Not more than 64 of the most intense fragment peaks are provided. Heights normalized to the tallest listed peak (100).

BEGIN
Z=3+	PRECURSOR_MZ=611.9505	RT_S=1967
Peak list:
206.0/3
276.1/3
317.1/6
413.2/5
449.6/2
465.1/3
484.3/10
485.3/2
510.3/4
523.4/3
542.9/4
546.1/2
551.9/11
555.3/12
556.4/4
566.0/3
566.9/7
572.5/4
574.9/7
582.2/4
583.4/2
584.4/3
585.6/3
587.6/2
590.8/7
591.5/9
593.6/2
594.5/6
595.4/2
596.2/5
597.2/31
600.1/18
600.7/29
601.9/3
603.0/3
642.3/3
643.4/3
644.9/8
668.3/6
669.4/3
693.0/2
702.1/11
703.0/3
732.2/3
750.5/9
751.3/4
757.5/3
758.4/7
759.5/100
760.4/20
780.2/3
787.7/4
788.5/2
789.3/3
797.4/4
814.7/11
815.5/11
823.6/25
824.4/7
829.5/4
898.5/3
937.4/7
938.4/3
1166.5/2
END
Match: (cam)-MQDNWGFTELAAHTR, probability 85%
Mass error: +1.8 ppm | Intensity explained: 47% | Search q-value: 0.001 | From protein: Bacterioferritin BfrA (bfr, P9WPQ9) | Location: 31-45 | Protein's organism: Mycobacterium tuberculosis | Observed mass: 1832.830 Da | Order not fixed by the main ion series: T14-R15
Peak annotations:
y2	276.1
b2	317.1
y3	413.2
y4	484.3
y4 M+1	485.3
y9(2+)	523.4
b4	546.1
y10(2+)	551.9
y5	555.3
y5 M+1	556.4
y11(2+)	644.9
y6	668.3
y6 M+1	669.4
y12(2+)	702.1
b5	732.2
y13-18(2+)	750.5
y13(2+)	759.5
b6	789.3
y7	797.4
y14(2+)	823.6
y8	898.5
b9	1166.5

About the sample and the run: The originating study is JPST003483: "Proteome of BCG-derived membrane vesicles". Sample species: Mycobacterium tuberculosis variant bovis BCG. The sample: strain: BCG; material: membrane vesicles; extract: SDS-PAGE in-gel tryptic digest. The proteins underwent trypsin digestion. Analysis was carried out on LTQ Orbitrap Velos Pro. Fragment tolerance: 0.5 m/z.